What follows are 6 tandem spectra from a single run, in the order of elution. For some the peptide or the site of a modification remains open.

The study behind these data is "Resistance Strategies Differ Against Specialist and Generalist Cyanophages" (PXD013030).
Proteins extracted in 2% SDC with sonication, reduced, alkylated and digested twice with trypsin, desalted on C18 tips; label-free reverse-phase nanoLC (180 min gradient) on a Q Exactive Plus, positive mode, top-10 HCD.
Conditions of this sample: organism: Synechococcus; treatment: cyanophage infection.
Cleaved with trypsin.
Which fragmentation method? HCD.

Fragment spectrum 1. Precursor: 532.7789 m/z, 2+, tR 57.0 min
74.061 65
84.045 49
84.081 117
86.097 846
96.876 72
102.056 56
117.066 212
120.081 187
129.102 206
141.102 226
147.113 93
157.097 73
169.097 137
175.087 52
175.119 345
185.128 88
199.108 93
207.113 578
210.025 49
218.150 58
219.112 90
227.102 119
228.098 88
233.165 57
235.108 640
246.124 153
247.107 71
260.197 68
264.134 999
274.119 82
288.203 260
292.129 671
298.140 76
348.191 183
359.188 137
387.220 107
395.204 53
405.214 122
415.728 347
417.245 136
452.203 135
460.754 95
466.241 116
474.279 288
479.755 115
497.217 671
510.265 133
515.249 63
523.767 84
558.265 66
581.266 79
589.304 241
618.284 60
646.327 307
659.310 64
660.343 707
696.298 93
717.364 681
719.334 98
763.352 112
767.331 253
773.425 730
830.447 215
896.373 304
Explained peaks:
mz,ion
84.081,imm(K-NH3)
86.097,imm(L/I)
117.066,a1
120.081,imm(F)
175.119,y1
185.128,int IA
264.134,a2
274.119,b2-H2O
292.129,b2
387.220,y7^2+
405.214,b3
460.754,y8^2+
474.279,y4
589.304,y5
660.343,y6
773.425,y7
Peptide call: [Carbamidomethyl]-SFIADGNKR, probability 65%

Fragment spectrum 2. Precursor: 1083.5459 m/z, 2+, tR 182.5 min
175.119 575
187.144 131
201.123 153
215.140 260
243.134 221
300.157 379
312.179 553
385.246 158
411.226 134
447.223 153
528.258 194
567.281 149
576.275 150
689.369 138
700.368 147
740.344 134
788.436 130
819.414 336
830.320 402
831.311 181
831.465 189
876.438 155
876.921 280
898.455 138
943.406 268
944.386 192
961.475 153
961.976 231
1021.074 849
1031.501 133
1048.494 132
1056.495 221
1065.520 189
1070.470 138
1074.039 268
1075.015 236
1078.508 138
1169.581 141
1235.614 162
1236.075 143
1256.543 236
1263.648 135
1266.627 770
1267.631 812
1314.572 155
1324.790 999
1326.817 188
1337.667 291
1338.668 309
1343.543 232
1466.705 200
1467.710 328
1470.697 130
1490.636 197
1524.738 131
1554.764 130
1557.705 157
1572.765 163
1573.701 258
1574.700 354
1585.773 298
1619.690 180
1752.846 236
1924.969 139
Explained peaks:
mz,ion
175.119,y1
215.140,a2
243.134,b2
300.157,b3
312.179,y2
411.226,int LEAP
567.281,b6-H2O
830.320,y6
898.455,b9
943.406,y7
961.475,y17^2+
961.976,y17^2+ 13C
1056.495,y8
1074.039,parent-NH3^2+
1169.581,y9
1266.627,y10
1267.631,y10 13C
1337.667,y11
1338.668,y11 13C
1466.705,y12
1467.710,y12 13C
Peptide call: LEGLN[Deamidated]GLEAPLLIC[Carbamidomethyl]NEDHR picked at isotope +2, probability 90%

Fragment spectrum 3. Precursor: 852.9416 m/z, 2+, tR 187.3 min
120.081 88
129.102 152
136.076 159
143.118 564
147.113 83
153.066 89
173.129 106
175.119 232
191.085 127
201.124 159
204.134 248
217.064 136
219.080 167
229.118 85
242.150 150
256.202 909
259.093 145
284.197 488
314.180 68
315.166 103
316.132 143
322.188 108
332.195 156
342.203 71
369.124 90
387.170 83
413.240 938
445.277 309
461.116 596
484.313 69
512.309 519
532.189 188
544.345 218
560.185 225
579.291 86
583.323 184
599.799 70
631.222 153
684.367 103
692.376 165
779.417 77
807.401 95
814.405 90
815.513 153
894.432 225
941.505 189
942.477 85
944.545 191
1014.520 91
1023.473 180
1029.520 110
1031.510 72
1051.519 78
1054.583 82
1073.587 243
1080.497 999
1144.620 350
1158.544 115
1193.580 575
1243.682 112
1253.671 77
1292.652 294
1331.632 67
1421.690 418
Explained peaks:
mz,ion
120.081,imm(F)
143.118,a1
175.119,y1
201.124,int EV-CO
229.118,int EV
242.150,int IQ
256.202,a2
284.197,b2
322.188,y2
342.203,int LEV
413.240,b3
484.313,a4
512.309,b4
579.291,y4
692.376,y5
807.401,y6
894.432,y7
1023.473,y8
1080.497,y9
1193.580,y10
1292.652,y11
1421.690,y12
Peptide call: [Carbamidomethyl]-LLEVLGESDIQEFR, probability 65%

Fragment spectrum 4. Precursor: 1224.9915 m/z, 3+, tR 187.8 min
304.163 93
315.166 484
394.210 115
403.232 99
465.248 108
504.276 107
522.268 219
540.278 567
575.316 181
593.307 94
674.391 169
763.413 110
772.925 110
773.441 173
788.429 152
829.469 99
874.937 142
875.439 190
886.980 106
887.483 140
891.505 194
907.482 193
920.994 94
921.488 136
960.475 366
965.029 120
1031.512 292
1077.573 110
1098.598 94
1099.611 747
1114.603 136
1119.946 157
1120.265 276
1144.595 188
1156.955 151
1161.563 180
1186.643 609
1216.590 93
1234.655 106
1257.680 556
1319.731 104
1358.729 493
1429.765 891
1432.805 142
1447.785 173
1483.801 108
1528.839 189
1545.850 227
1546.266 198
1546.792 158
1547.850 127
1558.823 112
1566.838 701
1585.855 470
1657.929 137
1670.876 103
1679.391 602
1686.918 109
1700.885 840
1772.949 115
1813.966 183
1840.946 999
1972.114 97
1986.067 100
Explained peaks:
mz,ion
304.163,y2
315.166,b3
394.210,b4-H2O
403.232,y3
465.248,int PGAPAA
504.276,y4
522.268,b6-H2O
540.278,b6
575.316,y5
674.391,y6
773.441,y7
907.482,y18^2+
920.994,b21-H2O^2+
921.488,b21-NH3^2+
1077.573,b13
1099.611,y10
1119.946,y36^3+
1186.643,y11
1234.655,b28-H2O^2+
1257.680,y12
1358.729,y13
1429.765,y14
1528.839,y15
1566.838,y33^2+
1585.855,y16
1670.876,y36-NH3^2+
1679.391,y36^2+
1686.918,b19
1700.885,y17
1813.966,y18
1972.114,b22
1986.067,y20
Peptide call: SVQPGAPAAGAGLKPGDVITAIN[Deamidated]GVATASPTQVVATVER picked at isotope +1, probability 90%

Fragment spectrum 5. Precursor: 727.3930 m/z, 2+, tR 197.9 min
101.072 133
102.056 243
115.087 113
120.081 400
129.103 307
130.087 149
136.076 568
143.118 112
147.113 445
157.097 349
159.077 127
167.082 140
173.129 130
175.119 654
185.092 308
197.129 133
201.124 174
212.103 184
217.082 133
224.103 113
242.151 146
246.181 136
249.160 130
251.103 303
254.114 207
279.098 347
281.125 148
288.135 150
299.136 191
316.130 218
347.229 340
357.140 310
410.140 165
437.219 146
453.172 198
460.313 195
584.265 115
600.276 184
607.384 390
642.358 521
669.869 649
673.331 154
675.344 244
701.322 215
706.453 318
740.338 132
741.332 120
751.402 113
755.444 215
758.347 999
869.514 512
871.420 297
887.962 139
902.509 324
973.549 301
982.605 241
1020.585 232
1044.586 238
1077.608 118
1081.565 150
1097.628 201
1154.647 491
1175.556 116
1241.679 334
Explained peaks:
mz,ion
120.081,imm(F)
129.103,y1-H2O
130.087,y1-NH3
136.076,imm(Y)
147.113,y1
212.103,b3
246.181,y2
281.125,b4-H2O
299.136,b4
347.229,y3
357.140,int PSGD
453.172,b6-H2O
460.313,y4
584.265,b7
607.384,y5
669.869,y12^2+
706.453,y6
869.514,y7
982.605,y8
1097.628,y9
1154.647,y10
1241.679,y11
Peptide call: GGPSGDLYVFLTVK picked at isotope +1, probability 99%

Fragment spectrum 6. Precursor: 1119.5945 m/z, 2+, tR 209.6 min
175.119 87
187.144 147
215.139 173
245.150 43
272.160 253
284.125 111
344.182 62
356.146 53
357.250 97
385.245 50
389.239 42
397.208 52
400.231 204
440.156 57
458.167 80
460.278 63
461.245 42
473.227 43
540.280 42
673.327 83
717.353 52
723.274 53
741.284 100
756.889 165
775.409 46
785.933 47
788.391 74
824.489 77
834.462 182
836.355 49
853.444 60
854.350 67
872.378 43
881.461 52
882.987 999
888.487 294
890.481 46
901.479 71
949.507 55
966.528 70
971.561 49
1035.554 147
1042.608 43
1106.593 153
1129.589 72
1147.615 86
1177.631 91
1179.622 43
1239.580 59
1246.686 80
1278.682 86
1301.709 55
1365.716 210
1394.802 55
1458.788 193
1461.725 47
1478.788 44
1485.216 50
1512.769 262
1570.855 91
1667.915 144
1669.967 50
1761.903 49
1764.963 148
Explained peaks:
mz,ion
175.119,y1
187.144,a2
215.139,b2
344.182,b3
356.146,int EEP
385.245,int VLAT
400.231,y3
473.227,b4
717.353,y6
785.933,y14^2+
788.391,y7
834.462,y15^2+
882.987,y16^2+
901.479,y8
1147.615,y10
1246.686,y11
1570.855,y14
1667.915,y15
1764.963,y16
Peptide call: TLEEPPPQVVFVLATTDPQR picked at isotope +1, probability 99%